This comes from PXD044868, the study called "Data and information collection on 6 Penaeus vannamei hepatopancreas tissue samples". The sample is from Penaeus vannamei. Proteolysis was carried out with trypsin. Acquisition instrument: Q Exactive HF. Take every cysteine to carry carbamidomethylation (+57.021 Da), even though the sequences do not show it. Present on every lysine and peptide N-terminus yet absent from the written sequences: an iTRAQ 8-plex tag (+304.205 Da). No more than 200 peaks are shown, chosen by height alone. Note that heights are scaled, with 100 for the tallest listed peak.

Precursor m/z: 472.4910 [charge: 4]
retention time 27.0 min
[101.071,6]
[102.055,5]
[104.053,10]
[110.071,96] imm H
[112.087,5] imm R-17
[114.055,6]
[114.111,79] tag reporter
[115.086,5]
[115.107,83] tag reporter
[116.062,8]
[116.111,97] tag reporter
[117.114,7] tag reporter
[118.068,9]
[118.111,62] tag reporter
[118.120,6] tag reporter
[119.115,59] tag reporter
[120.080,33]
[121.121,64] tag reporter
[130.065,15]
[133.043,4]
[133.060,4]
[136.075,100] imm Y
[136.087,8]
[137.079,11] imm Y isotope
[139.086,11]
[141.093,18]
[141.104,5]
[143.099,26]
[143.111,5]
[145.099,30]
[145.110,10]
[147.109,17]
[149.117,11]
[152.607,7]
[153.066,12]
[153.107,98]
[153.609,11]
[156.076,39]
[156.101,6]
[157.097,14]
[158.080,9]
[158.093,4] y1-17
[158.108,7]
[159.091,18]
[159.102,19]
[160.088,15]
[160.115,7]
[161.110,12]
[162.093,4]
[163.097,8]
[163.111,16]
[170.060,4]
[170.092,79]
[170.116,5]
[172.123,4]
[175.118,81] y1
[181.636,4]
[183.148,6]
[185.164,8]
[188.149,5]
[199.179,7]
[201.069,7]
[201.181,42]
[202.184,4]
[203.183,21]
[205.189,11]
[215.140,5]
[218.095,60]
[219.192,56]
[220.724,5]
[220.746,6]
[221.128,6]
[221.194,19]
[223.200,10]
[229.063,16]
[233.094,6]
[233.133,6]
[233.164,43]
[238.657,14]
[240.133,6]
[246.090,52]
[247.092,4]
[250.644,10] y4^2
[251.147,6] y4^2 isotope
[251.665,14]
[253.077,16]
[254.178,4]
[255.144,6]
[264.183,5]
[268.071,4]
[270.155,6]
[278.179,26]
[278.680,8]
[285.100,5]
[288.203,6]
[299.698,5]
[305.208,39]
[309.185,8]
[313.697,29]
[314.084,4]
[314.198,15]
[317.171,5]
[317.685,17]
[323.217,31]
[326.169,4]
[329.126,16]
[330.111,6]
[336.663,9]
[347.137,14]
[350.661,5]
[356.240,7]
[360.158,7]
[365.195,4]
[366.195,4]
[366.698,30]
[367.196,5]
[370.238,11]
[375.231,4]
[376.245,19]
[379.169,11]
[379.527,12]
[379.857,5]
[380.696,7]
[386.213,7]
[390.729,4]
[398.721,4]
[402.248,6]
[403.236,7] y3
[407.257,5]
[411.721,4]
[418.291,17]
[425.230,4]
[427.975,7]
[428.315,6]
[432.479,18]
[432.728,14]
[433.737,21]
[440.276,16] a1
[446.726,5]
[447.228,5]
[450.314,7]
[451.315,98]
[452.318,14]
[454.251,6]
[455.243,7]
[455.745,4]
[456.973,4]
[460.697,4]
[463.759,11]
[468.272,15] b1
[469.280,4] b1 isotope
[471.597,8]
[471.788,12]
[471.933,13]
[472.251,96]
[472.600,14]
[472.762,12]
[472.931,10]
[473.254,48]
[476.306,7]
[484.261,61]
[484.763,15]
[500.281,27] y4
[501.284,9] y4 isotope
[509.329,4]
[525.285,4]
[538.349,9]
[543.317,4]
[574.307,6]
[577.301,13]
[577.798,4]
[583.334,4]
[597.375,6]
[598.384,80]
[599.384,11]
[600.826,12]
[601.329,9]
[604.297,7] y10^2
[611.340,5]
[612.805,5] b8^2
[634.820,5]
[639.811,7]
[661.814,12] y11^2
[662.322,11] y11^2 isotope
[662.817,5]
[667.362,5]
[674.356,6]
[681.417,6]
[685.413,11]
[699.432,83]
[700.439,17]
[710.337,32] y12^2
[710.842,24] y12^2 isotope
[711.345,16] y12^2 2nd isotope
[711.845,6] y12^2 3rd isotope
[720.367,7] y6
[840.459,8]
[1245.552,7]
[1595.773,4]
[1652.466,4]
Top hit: YPDN[Ammonia-loss]RPHGYPLDR
Match probability: 0.55
Also possible: other (0.45)
Measured neutral mass: 1885.935 Da